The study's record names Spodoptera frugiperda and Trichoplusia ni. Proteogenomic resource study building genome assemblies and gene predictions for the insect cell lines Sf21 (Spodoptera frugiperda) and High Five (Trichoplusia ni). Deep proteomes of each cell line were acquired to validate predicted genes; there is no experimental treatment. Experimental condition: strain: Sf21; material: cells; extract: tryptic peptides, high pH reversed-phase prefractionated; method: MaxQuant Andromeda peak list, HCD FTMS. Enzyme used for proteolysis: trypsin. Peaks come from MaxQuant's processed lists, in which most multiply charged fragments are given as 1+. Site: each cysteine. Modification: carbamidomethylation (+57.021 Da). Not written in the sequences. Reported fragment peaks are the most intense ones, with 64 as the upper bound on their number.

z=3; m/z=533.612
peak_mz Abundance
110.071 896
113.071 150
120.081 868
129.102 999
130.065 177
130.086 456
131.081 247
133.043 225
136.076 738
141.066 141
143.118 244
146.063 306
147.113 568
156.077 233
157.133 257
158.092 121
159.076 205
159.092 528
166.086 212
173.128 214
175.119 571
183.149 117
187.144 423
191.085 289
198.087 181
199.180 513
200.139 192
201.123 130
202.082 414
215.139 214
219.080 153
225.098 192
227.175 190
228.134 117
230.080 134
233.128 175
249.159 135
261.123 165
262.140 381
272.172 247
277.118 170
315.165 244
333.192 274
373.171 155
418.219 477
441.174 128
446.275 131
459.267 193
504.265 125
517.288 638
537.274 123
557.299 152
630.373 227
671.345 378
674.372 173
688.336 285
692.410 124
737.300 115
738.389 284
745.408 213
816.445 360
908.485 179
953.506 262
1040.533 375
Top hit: MSNLLSHAAGILEDK (confidence 99%)
Chemical formula: C68H115N19O23S | Theoretical neutral mass: 1597.8134 Da | Share of listed intensity explained: 31% | Cleavages seen: 9 of 14 | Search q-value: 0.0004 | Residues whose order the peaks leave open: M1-S2, N3-L5, G10-I11, L12-E13
Assigned peaks: 110.071 -> immonium H, 129.102 -> y(1)-H2O, 130.086 -> y(1)-NH3, 147.113 -> y(1), 191.085 -> a(2), 219.080 -> b(2), 262.140 -> y(2), 315.165 -> internal-SNL, 373.171 -> y(3)-H2O, 504.265 -> y(4), 674.372 -> y(6), 745.408 -> y(7), 816.445 -> y(8), 953.506 -> y(9), 1040.533 -> y(10)